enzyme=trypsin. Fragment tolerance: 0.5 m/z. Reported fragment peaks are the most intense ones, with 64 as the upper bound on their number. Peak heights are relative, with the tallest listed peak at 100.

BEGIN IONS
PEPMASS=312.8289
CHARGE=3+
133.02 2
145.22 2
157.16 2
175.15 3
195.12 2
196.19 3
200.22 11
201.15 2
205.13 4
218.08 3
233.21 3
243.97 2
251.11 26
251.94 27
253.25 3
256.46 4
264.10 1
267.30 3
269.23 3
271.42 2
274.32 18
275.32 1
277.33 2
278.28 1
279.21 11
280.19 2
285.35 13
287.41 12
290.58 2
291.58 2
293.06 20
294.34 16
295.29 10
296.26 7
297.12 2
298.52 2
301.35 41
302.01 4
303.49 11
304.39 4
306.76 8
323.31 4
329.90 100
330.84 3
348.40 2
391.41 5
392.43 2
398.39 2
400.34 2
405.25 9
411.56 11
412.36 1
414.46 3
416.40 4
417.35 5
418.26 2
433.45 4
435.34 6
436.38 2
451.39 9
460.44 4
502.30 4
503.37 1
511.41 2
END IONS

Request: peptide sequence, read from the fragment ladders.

Precursor: m/z 312.8289; charge: 3+; neutral mass: 935.465 Da.

y series, reading in from the C-terminus, initial value water plus a proton (19.018):
y1 175.15: +156.13 = R
y2 274.32: +99.17 = V
y3 405.25: +130.93 = M
y4 502.30: +97.05 = P
MH+ - last y ion: 434.17 = a gap that this step does not resolve

b ladder from the N-terminus, baseline proton = 1.007:
b2 279.21: +278.20 = a gap (could be D + Y, or F + M, or M + M(+15.99), in either order)
b3 435.34: +156.13 = R

So far the sequence reads {278.20}RPMVR, with masses in place of the unread parts.

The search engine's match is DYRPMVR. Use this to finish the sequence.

- DY: calculated 278.090, observed 278.20
Peptide mass: 935.465 Da (calculated).

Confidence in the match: 0.99
Identified fragments:
- y(1), 175.15
- a(2), 251.11
- y(4)^2, 251.94
- y(2), 274.32
- b(2), 279.21
- y(5)^2, 329.90
- y(3), 405.25
- y(6)^2, 411.56
- b(3), 435.34
- b(3) M+1, 436.38
- y(4), 502.30
- y(4) M+1, 503.37